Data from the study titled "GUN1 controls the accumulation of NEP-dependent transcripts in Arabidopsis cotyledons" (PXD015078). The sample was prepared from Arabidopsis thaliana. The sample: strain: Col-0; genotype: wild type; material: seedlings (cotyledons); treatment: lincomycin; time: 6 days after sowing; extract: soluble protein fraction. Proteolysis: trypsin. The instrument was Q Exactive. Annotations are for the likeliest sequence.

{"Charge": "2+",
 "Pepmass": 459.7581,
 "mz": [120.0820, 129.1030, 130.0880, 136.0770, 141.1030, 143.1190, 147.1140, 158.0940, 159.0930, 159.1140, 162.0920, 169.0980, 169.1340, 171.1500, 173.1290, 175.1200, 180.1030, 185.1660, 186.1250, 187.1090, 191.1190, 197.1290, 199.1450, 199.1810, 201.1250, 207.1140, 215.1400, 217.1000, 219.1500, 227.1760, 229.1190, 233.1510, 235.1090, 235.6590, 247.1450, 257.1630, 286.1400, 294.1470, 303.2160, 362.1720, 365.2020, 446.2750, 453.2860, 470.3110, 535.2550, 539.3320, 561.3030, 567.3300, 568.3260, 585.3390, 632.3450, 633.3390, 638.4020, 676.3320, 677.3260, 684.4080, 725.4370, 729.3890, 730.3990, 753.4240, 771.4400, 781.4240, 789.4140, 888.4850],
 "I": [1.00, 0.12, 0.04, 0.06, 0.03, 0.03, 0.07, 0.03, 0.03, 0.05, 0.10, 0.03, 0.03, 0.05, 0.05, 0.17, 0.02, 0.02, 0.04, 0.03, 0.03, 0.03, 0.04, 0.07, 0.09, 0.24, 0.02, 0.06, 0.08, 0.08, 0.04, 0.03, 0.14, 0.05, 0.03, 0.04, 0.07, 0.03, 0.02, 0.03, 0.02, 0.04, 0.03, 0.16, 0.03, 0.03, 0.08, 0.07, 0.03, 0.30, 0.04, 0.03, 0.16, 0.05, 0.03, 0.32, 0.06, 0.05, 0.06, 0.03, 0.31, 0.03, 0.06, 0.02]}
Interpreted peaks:
- imm(F), 120.0820
- y1-NH3, 158.0940
- internal SV-CO, 159.1140
- internal SV-H2O, 169.0980
- internal PV-CO, 169.1340
- internal VV-CO, 171.1500
- y1, 175.1200
- internal SV, 187.1090
- internal PV, 197.1290
- internal VV, 199.1450
- a2, 207.1140
- b2-H2O, 217.1000
- b2, 235.1090
- y4 2+, 235.6590
- y2-NH3, 257.1630
- y4-NH3, 453.2860
- y4, 470.3110
- y5-H2O, 567.3300
- y5, 585.3390
- y6, 684.4080
- y7-H2O, 753.4240
- y7, 771.4400
Putative IDs:
- FSVS(+27.99)PVVR	90%
PTMs: formylation on S4
Molecular formula: C42H67N11O12
Precursor mass error: +5.0 ppm
Explained intensity: 61%
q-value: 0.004
Precursor neutral mass: 917.502 Da
Residues the ladder does not order: P5-V7